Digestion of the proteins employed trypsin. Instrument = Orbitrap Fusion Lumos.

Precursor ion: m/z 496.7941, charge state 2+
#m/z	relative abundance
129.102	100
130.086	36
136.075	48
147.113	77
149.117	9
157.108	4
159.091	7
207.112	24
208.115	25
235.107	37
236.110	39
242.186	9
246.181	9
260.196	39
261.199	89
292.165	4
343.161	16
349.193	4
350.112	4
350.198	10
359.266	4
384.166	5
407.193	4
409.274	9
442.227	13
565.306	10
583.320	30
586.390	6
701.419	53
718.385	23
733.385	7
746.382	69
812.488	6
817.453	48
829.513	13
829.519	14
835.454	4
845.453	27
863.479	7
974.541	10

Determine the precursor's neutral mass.
The neutral mass is 991.574 Da, from (m/z − 1.00728) × 2.

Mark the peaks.
y(1)-18 = 129.102, y(1) = 147.113, y(6) = 701.419, immonium Y = 136.075, y(2) = 260.196, y(1)-17 = 130.086, int DVQ = 343.161, int DVQV = 442.227, y(7) = 829.513, y(2)-18 = 242.186, b(6) = 733.385, y(7)-17 = 812.488, y(5) = 586.390, b(2) = 292.165, y(3) = 359.266, b(3) = 407.193

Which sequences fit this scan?
YKDVQVLK
Probability correct: 0.99

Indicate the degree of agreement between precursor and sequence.
The error is +3.4 ppm, given a calculated m/z of 496.7924.

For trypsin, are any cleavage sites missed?
1 skipped, after K2.